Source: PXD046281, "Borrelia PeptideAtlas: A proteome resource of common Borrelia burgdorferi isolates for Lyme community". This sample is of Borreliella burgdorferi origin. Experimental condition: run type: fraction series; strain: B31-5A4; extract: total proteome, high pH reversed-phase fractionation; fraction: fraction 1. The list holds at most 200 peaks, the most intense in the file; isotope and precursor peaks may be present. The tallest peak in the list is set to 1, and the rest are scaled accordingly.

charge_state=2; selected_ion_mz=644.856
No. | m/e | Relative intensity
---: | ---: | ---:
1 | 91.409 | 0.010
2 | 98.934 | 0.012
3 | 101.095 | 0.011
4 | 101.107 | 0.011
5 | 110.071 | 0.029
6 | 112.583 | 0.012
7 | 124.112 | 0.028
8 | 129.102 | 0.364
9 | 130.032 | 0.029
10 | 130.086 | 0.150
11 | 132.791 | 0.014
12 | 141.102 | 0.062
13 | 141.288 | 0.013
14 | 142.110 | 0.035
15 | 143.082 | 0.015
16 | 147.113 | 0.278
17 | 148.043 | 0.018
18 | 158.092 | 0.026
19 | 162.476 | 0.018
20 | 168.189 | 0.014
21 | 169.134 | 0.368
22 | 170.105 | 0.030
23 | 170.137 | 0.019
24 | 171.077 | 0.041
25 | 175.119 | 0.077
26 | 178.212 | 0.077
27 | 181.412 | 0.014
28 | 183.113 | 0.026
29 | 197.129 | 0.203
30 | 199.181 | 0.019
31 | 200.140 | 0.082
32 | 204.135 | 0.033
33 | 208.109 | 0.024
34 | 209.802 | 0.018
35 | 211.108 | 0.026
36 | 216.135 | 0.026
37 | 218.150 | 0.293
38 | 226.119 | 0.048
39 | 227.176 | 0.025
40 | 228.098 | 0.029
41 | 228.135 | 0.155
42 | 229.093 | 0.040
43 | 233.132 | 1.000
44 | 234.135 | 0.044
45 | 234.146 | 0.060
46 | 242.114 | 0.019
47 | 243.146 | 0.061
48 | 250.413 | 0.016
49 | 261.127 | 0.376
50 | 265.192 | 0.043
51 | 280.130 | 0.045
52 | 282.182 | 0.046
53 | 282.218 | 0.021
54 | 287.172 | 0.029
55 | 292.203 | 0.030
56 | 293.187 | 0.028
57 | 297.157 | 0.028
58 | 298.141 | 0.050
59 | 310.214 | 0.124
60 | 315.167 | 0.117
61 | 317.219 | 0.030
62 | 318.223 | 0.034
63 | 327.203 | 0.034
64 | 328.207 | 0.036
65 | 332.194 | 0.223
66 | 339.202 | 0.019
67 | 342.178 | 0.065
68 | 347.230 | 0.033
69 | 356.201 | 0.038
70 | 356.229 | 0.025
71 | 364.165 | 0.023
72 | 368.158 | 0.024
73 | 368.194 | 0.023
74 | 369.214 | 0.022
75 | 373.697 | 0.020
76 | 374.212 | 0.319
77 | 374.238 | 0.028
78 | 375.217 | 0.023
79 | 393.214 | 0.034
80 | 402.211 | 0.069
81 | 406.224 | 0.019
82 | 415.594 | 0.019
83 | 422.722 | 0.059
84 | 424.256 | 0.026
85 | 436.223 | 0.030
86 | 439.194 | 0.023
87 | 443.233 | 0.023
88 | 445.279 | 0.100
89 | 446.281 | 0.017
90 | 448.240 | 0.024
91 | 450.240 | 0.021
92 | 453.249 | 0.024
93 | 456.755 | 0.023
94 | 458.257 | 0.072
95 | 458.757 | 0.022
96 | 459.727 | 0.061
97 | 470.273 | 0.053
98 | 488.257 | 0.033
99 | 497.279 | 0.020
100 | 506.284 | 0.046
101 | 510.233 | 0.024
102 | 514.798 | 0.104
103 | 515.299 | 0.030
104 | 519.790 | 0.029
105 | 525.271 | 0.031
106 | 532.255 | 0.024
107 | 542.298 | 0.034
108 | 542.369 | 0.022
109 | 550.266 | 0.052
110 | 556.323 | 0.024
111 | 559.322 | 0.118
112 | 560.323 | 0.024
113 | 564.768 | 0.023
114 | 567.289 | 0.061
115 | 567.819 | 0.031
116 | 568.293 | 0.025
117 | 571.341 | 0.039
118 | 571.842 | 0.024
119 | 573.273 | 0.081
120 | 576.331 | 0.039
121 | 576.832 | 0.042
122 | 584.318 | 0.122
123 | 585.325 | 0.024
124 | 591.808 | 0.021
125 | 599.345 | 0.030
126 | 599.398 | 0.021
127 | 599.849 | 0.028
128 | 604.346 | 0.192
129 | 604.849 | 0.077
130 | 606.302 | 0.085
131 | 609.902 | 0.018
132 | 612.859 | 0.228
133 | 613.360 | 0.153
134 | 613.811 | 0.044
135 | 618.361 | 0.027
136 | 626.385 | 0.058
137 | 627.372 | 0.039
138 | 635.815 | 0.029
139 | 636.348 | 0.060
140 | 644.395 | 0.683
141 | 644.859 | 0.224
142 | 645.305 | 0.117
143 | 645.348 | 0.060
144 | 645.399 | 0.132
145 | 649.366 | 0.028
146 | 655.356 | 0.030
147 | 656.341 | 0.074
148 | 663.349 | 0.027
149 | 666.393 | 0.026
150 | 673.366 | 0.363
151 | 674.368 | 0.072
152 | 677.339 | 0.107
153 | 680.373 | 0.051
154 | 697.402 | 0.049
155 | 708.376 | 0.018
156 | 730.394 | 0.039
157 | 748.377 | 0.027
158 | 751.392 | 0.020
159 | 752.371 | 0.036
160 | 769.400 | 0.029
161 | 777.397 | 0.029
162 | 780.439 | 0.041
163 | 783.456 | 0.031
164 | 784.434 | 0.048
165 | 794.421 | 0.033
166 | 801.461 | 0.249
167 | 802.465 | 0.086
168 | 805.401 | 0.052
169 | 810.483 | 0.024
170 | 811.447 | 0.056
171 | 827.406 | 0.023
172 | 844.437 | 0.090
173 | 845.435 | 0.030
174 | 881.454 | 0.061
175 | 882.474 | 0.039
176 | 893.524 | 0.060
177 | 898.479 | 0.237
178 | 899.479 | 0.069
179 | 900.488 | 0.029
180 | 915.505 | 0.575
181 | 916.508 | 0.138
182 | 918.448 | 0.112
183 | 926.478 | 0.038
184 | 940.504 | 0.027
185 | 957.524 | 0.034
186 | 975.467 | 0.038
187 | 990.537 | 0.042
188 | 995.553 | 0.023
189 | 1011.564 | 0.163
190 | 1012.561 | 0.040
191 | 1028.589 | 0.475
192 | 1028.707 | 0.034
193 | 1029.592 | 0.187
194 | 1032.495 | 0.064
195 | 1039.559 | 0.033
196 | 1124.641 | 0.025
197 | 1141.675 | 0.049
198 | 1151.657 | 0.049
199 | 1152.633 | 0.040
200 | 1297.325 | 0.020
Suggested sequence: M[+15.9949]LLNKNNLNAK
Est. probability: 99%
Modified residues: oxidation on M1; Calculated mass: 1287.6969 Da
Matched peaks:
- 147.113: y_1+
- 218.150: y_2+
- 332.194: y_3+
- 445.279: y_4+
- 559.322: y_5+
- 673.366: y_6+
- 801.461: y_7+
- 915.505: y_8+
- 458.257: y_8++
- 1028.589: y_9+
- 514.798: y_9++
- 1141.675: y_10+
- 571.341: y_10++
- 261.127: b_2+
- 374.212: b_3+
- 488.257: b_4+
- 730.394: b_6+
- 844.437: b_7+
- 422.722: b_7++
- 957.524: b_8+
- 129.102: y_1-H2O+
- 130.086: y_1-NH3+
- 200.140: y_2-H2O+
- 315.167: y_3-NH3+
- 542.298: y_5-NH3+
- 656.341: y_6-NH3+
- 784.434: y_7-NH3+
- 898.479: y_8-NH3+
- 1011.564: y_9-NH3+
- 506.284: y_9-NH3++
- 1124.641: y_10-NH3+
- 197.129: b_2-CH4SO+
- 310.214: b_3-CH4SO+
- 356.201: b_3-H2O+
- 424.256: b_4-CH4SO+
- 666.393: b_6-CH4SO+
- 780.439: b_7-CH4SO+
- 827.406: b_7-NH3+
- 893.524: b_8-CH4SO+
- 940.504: b_8-NH3+
- 233.132: a_2+
- 612.859: p-CH4SO++
- 636.348: p-NH3++
- 644.859: p++
- 199.181: internal LL-CO
- 227.176: internal LL
- 228.135: internal LN
- 229.093: internal NN
- 243.146: internal NK
- 342.178: internal NNL
- 356.229: internal LNK
- 470.273: internal LNKN
- 101.107: immonium K
- 234.135: a_2+ M+1
- 375.217: b_3+ M+1
- 446.281: y_4+ M+1
- 458.757: y_8++ M+1
- 515.299: y_9++ M+1
- 560.323: y_5+ M+1
- 571.842: y_10++ M+1
- 613.360: p-CH4SO++ M+1
- 674.368: y_6+ M+1
- 802.465: y_7+ M+1
- 845.435: b_7+ M+1
- 899.479: y_8-NH3+ M+1
- 900.488: y_8-NH3+ M+2
- 916.508: y_8+ M+1
- 1012.561: y_9-NH3+ M+1
- 1029.592: y_9+ M+1